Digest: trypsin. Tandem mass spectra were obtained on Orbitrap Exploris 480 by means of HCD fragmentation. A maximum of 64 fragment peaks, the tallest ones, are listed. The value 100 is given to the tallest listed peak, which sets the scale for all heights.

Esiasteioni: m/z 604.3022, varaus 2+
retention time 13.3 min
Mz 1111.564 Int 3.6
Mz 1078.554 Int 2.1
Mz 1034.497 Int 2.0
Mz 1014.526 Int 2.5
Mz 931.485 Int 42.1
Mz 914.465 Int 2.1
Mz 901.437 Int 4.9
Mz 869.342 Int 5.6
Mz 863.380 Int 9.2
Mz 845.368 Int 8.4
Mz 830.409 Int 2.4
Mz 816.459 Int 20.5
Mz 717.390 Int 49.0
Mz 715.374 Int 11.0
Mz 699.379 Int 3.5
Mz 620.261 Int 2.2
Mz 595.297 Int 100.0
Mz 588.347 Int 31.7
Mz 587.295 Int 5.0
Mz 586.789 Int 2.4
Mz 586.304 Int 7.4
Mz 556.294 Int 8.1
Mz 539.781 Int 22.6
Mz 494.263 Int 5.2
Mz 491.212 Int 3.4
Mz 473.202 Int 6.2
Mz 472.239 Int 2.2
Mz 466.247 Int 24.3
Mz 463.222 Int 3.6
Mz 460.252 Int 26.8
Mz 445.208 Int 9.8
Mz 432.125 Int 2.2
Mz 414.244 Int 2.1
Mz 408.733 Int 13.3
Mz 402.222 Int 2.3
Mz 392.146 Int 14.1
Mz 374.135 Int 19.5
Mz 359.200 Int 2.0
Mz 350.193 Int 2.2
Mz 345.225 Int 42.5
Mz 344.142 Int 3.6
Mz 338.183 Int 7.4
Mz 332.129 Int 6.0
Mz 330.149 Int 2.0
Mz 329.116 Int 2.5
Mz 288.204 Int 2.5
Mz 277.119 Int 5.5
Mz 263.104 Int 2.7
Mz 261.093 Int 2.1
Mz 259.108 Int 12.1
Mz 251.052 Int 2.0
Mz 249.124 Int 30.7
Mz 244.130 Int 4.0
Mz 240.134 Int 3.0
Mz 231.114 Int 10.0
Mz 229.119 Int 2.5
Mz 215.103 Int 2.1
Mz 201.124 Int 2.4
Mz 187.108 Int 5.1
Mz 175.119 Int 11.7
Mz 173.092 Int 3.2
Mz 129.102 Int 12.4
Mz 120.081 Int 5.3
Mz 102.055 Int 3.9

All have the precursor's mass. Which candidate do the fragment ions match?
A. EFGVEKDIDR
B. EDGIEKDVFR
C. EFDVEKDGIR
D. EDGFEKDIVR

C (EFDVEKDGIR). Matched fragment ions of the b and y series: 6 for A, 3 for B, 18 for C and 3 for D.

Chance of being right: 99%
Marked peaks: prec-H2O^2 595.297; y6 717.390; y3 345.225; y8 931.485; y5 588.347; a2 249.124; y4 460.252; y8^2 466.247; y9^2 539.781; y7 816.459; b3-H2O 374.135; b3 392.146; y7^2 408.733; b2-H2O 259.108; y1 175.119; b7 863.380; b7-H2O 845.368; b4-H2O 473.202; b2 277.119; Imm-F 120.081; int(DV-CO) 187.108; int(KD) 244.130; a1 102.055; a4 463.222; y6-H2O 699.379; b4 491.212; int(FD) 263.104; y2 288.204; int(VE) 229.119; int(VE-CO) 201.124; b5 620.261; y6-H2O^2 350.193; int(DVEK) 472.239; y8-NH3 914.465; y9 1078.554; int(DV) 215.103; y6^2 359.200